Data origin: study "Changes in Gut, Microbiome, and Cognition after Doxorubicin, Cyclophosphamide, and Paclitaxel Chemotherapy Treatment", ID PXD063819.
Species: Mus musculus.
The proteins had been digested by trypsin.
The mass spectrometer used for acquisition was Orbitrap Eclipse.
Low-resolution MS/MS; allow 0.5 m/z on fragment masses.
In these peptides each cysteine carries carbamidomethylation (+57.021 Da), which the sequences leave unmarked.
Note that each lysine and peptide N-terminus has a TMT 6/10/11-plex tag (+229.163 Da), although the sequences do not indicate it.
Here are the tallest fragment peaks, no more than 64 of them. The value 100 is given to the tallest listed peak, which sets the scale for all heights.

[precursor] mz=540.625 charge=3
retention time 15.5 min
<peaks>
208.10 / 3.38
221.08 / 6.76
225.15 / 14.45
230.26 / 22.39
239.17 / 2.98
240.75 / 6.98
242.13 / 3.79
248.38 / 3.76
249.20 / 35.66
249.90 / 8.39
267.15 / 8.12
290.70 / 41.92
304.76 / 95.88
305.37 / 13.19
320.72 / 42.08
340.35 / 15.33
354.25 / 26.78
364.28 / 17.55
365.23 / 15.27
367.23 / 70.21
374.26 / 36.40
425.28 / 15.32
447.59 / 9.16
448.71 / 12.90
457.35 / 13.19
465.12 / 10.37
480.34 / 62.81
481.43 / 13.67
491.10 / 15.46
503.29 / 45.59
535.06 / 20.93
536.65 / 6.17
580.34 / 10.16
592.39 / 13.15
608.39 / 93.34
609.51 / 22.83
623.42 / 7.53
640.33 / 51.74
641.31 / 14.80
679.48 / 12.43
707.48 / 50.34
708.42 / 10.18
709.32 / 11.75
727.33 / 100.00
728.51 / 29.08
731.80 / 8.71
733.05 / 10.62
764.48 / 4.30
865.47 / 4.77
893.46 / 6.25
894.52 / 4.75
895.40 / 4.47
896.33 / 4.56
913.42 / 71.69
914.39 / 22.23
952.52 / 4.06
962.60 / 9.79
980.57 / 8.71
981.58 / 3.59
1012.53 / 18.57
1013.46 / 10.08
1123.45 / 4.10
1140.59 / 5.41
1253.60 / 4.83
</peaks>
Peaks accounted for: {"b(2) 2+": 240.75, "b(3) 2+": 304.76, "y(5) 2+": 320.72, "b(4) 2+": 354.25, "y(6) 2+": 364.28, "b(1)": 367.23, "y(3)": 374.26, "b(5) 2+": 447.59, "y(7) 2+": 457.35, "b(2)": 480.34, "b(2) M+1": 481.43, "b(6) 2+": 491.10, "y(4)": 503.29, "a(3)": 580.34, "b(3)": 608.39, "b(3) M+1": 609.51, "y(5)": 640.33, "y(5) M+1": 641.31, "a(4)": 679.48, "b(4)": 707.48, "b(4) M+1": 708.42, "y(6)-H2O": 709.32, "y(6)": 727.33, "y(6) M+1": 728.51, "b(5)": 893.46, "y(7)-NH3": 896.33, "y(7)": 913.42, "y(7) M+1": 914.39, "b(6)-H2O": 962.60, "b(6)": 980.57, "b(6) M+1": 981.58, "y(8)": 1012.53, "y(8) M+1": 1013.46, "y(9)-NH3": 1123.45, "y(9)": 1140.59, "y(10)": 1253.60}
Leading candidate: HLQVWSHEAQR [firm, 99%]
Modifications: only the fixed ones; Chemical formula: C69[13C]4H111N22[15N]O19; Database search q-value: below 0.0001; Protein's organism: Mus musculus; Order not fixed by the main ion series: A9-R11